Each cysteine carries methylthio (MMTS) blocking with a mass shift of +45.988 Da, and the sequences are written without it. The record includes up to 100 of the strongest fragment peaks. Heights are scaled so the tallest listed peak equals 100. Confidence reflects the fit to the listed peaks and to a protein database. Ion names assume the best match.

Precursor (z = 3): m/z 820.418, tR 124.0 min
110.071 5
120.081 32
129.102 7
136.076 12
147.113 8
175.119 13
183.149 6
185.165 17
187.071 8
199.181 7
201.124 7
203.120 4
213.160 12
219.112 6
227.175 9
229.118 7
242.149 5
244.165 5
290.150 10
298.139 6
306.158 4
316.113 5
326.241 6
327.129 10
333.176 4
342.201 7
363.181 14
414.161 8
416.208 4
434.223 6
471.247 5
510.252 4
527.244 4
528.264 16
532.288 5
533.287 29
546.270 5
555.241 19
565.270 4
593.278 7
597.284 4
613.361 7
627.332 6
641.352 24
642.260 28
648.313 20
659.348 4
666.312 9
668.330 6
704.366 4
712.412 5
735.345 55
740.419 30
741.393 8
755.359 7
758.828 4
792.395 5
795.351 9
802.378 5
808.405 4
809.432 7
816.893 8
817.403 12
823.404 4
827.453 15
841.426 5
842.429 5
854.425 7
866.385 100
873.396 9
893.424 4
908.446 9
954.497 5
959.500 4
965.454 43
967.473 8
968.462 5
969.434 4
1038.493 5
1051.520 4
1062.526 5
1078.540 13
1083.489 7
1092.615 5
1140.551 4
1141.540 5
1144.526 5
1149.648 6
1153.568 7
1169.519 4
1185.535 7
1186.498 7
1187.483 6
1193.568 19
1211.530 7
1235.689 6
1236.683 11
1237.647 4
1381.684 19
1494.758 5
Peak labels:
175.119 y1 +R
306.158 y2 +M
363.181 y3 +G
533.287 y5 +GL
648.313 y6 +D
735.345 y7 +S
866.385 y8 +M
965.454 y9 +V
1078.540 y10 +L
1193.568 y11 +D
597.284 y11^2
816.893 y15^2
213.160 b2 +LV
342.201 b3 +E
471.247 b4 +E
528.264 b5 +G
641.352 b6 +I
740.419 b7 +V
827.453 b8 +S
1153.568 b11 +PND
1381.684 b13 +LD
1494.758 b14 +L
510.252 b5-H2O
809.432 b8-H2O
185.165 a2
187.071 EG internal
201.124 VE-CO internal
229.118 VE internal
316.113 EEG internal
327.129 PND internal
414.161 SPND internal
555.241 PNDLD internal
Best candidate: LVEEGIVSPNDLDLVMSDGLGMR
Posterior probability: 99%
Modifications: none; Calculated monoisotopic mass: 2458.2084 Da; Backbone bonds with an ion: 18 of 22; Organism: Rattus norvegicus; Observed mass: 2458.232 Da

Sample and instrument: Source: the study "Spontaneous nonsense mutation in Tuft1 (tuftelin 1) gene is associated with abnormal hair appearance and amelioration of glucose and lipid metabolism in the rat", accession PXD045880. The sample under study is from Rattus norvegicus. Experimental condition: strain: BXH6 recombinant inbred; material: liver; genotype: Tuft1 nonsense mutant. Digestion: trypsin. The mass spectrometer used was Orbitrap Exploris 480, with HCD as the fragmentation method.